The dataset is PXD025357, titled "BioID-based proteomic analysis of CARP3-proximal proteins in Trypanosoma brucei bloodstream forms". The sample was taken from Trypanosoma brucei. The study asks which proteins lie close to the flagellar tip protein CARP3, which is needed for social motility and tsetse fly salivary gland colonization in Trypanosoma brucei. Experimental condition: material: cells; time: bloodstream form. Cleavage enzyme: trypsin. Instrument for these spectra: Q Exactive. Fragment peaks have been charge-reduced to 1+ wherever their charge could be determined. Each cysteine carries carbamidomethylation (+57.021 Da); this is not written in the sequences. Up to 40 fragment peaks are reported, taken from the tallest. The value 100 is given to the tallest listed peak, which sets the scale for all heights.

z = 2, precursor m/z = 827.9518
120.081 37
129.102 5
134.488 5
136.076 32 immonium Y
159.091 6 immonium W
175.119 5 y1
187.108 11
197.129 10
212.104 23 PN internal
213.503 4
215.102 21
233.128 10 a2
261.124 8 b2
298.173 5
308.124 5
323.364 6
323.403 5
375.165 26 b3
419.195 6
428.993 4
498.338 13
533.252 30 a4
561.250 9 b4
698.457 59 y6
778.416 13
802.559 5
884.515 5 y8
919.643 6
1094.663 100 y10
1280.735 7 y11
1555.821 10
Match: YPNWPIADPISLLR
Estimated confidence: 0.90
Lower-ranked matches: none in contention
Formula: C79H119N19O20; Monoisotopic mass: 1653.8879 Da; Error: +0.7 ppm; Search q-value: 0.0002; Protein match: Endosomal trafficking protein RME-8, putative (Tb06.2N9.230, Q584Z0); Precursor neutral mass: 1653.889 Da